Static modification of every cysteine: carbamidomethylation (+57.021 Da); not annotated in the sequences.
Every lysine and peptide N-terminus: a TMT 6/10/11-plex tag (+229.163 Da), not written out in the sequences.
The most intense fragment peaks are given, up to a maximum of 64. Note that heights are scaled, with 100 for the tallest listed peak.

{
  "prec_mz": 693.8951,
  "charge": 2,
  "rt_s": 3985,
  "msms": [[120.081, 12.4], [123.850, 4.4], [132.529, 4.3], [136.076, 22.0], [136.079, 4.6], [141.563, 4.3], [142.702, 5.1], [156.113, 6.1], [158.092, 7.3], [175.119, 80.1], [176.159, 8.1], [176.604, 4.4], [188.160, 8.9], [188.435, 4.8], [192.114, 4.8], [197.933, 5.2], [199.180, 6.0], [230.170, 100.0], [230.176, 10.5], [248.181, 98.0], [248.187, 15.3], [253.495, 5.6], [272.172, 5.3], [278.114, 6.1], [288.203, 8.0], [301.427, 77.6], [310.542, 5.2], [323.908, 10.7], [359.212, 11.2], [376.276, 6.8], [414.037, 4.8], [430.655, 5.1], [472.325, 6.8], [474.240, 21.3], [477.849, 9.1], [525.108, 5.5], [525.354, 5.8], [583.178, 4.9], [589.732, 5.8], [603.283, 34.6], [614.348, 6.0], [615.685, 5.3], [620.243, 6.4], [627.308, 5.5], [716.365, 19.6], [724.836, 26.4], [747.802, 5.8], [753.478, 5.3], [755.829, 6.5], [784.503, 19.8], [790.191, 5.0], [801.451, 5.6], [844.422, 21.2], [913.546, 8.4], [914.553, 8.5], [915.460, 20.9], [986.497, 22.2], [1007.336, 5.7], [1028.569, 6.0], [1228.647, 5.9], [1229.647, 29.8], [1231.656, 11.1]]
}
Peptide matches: {"EDELQAALLR": 0.99}
Mods: only the fixed ones | Monoisotopic mass: 1385.7717 Da | Error: +2.8 ppm | Share of listed intensity explained: 43% | Order taken from the database: none
Fragment ions: 158.092 y_1-NH3, 175.119 y_1, 230.170 intact tag, 288.203 y_2, 359.212 b_1, 472.325 y_4, 474.240 b_2, 603.283 b_3, 716.365 b_4, 784.503 y_7, 844.422 b_5, 913.546 y_8, 914.553 y_8 iso1, 915.460 b_6, 986.497 b_7, 1028.569 y_9

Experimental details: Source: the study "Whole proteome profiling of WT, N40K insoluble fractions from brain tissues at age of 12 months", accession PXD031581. organism=Mus musculus. Conditions of this sample: run type: fraction series; material: hippocampus; time: 12 months of age; extract: RIPA-insoluble fraction (8 M urea, 2% SDS); tmt mix: wild type and N40K transgenic; fraction: 29. Enzyme: trypsin. Acquired on Q Exactive HF with HCD.